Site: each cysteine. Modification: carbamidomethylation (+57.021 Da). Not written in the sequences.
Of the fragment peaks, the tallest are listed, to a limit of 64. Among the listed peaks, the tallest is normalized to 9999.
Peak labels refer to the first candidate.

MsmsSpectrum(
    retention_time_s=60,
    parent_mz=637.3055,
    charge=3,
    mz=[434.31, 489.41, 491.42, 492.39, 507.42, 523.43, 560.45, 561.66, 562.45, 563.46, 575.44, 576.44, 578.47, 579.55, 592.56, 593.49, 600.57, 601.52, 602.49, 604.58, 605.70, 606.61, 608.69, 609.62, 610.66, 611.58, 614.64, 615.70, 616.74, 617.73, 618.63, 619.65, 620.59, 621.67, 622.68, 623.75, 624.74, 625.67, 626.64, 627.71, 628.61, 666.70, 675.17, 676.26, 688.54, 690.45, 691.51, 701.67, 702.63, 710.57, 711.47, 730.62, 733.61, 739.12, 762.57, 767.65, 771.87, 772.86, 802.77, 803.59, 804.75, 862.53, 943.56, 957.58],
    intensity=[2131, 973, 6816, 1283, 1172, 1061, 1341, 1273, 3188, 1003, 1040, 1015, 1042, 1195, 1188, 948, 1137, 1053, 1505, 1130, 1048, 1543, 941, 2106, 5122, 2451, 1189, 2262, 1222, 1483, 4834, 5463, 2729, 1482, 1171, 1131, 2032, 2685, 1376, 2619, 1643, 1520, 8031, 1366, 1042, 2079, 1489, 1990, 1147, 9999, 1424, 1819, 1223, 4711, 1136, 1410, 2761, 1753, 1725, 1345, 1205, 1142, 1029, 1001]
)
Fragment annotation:
y4	434.31
y5 +G	491.42
y6 +A	562.45
y13^2+	610.66
b4	523.43
b12^2+	618.63
b13^2+ +I	675.17
b14^2+ +A	710.57
b15^2+ +G	739.12
b16^2+ +G	767.65
y5 13C	492.39
y6 13C	563.46
First choice: VFM(ox)Q(deam)PASEGTGIIAGGAMR
Assignment confidence: 40%
Alternatives: VFMQ(deam)P(ox)ASEGTGIIAGGAMR (confidence 25%); none of these (confidence 35%)
Localization is not certain.
Observed mass: 1908.895 Da

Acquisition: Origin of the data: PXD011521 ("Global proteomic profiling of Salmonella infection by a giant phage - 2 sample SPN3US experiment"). Enzyme used for proteolysis: trypsin. Mass spectrometer: LTQ Orbitrap Velos. Fragment masses are of low resolution, good to about 0.5 m/z.